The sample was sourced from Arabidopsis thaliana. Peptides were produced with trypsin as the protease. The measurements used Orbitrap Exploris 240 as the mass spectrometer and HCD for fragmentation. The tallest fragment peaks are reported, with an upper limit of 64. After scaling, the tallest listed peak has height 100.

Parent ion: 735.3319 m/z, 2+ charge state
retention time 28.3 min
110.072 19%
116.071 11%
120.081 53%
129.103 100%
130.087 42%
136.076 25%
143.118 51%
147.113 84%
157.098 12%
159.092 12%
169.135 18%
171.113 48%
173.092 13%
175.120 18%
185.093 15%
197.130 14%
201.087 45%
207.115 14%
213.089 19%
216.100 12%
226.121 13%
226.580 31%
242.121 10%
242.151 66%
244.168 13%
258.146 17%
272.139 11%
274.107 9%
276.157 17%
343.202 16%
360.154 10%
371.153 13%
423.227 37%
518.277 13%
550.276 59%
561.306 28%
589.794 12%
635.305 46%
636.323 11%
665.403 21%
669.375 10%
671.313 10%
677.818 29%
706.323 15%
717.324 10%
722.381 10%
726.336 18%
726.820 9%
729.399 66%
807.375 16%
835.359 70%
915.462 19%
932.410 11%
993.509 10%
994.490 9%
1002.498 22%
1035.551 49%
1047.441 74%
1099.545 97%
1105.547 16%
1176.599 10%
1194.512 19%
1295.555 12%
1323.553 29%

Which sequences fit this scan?
#1 N[Deamidated]RDGVYEPDFEK (prob. 0.99)

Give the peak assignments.
| m/z | ion |
|---|---|
| 147.113 | y1+ |
| 276.157 | y2+ |
| 423.227 | y3+ |
| 635.305 | y5+ |
| 677.818 | y11++ |
| 272.139 | b2+ |
| 706.323 | b6+ |
| 835.359 | b7+ |
| 932.410 | b8+ |
| 1047.441 | b9+ |
| 1194.512 | b10+ |
| 1323.553 | b11+ |
| 129.103 | y1-H2O+ |
| 130.087 | y1-NH3+ |
| 258.146 | y2-H2O+ |
| 1295.555 | a11+ |
| 726.336 | p-H2O++ |
| 726.820 | p-NH3++ |
| 360.154 | internal-PDF |
| 120.081 | F immonium |
| 136.076 | Y immonium |

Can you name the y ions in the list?
y1, y2, y3, y5 and y11.

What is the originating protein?
Chlorophyll a-b binding protein, chloroplastic (AN1_LOCUS1714, A0A654EA44), residues 209 to 220 (not unique: other genes encoding it, 3).

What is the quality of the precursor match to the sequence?
Calculated m/z 735.3308 implies an error of +1.5 ppm.